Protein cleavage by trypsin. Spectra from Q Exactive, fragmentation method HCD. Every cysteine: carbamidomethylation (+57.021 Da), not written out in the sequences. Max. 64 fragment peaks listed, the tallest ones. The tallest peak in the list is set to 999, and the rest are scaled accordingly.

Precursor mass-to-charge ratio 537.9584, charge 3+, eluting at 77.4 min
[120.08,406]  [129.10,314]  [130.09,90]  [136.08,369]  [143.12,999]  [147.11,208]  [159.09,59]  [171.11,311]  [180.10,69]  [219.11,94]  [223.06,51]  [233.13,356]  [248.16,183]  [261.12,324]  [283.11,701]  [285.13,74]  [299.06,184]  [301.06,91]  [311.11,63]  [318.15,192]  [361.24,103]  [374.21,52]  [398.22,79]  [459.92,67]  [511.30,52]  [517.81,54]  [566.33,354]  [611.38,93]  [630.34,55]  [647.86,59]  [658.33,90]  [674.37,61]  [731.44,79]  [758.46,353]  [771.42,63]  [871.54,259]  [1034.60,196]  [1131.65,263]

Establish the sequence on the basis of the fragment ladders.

Charge 3+ and m/z 537.9584 put the neutral mass of the precursor at 1610.853 Da.

y ladder as read from the C-terminus, with water plus a proton (19.018) as the base:
y1 147.11: +128.09 = K
y2 248.16: +101.05 = T
y3 361.24: +113.08 = L/I
y5 611.38: +250.14 = tentatively H + L/I, order unknown
y6 758.46: +147.08 = F
y7 871.54: +113.08 = L/I
y8 1034.60: +163.06 = Y
y9 1131.65: +97.05 = P
Subtract the last y ion from the whole peptide (MH+): 480.21 = unidentified residues

We read the b series from the N-terminus, starting from a proton (1.007):
b2 171.11: +170.10 = tentatively A + V, or G + L/I, order unknown
b3 318.15: +147.04 = M(+15.99)

Across the two ladders, b 318.15 to the complement of y 1131.65: 163.07 = Y

These steps get as far as (170.10 Da)M(ox)YPYLF(250.14 Da)LTK, leaving the gaps open. I and L are not distinguished.

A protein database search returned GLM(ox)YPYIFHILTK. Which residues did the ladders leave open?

GL accounts for the 170.10 gap (calc. 170.106).
HI accounts for the 250.14 gap (calc. 250.143).
The peptide's calculated mass is 1610.853 Da.

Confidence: 99%
Labelled peaks:
y1+ 147.11
y2+ 248.16
y3+ 361.24
y5+ 611.38
y6+ 758.46
y7+ 871.54
y8+ 1034.60
y8++ 517.81
y9+ 1131.65
y9++ 566.33
y10++ 647.86
b2+ 171.11
b3+ 318.15
y1-H2O+ 129.10
y1-NH3+ 130.09
a2+ 143.12
int(LM(ox)-CO) 233.13
int(LM(ox)) 261.12
int(M(ox)Y-CO) 283.11
int(FH) 285.13
int(M(ox)Y) 311.11
int(PYI) 374.21
int(IFH) 398.22
int(PYIFH) 658.33
int(PYIFHI) 771.42
imm(F) 120.08
imm(Y) 136.08